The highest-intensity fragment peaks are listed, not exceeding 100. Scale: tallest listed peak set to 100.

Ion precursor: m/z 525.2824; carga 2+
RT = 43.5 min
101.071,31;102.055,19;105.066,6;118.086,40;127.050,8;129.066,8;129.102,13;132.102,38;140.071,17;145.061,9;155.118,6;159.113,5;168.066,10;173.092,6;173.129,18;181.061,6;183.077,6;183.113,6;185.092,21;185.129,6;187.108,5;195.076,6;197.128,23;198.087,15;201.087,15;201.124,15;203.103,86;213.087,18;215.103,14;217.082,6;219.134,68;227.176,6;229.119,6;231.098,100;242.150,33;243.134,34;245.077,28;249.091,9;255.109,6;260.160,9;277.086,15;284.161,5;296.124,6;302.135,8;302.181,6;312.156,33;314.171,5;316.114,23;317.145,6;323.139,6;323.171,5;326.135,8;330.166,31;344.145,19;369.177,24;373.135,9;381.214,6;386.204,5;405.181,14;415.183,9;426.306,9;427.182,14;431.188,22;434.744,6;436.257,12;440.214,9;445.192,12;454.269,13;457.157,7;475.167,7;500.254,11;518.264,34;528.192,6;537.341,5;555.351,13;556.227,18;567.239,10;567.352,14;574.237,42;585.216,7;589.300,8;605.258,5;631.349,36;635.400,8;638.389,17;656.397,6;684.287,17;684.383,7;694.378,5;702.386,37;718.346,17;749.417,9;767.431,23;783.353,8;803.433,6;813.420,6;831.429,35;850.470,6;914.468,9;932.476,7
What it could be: {"M[Oxidation]EKLLAETV": "confident"}
Modified residues: oxidation on M1
Chemical formula: C45H80N10O16S
Theoretical neutral mass: 1048.5474 Da
Error: +2.7 ppm
Intensity explained: 32%
Bond coverage: 7 of 8
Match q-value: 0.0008
Protein: Extended synaptotagmin-1 (ESYT1, Q9BSJ8)
Residues: 157-165
Protein's organism: Homo sapiens
Stretches of unproven order: M1-E2
Peak assignments:
219.13 → y2
118.09 → y1
702.39 → b6
631.35 → b5
831.43 → b7
518.26 → b4
330.17 → y3-H2O
767.43 → b7-CH4SO
102.06 → imm(E)
213.09 → b2-CH4SO
638.39 → b6-CH4SO
201.12 → y2-H2O
277.09 → b2
405.18 → b3
567.35 → b5-CH4SO
454.27 → b4-CH4SO
500.25 → b4-H2O
249.09 → a2
914.47 → b8-H2O
426.31 → internal-KLLA
302.14 → internal-AET
932.48 → b8
803.43 → a7
813.42 → b7-H2O
314.17 → internal-LAE

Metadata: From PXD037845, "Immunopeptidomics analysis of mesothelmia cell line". Biological source: Homo sapiens. Enzyme: none (no digestion step). Acquisition was done on Orbitrap Fusion.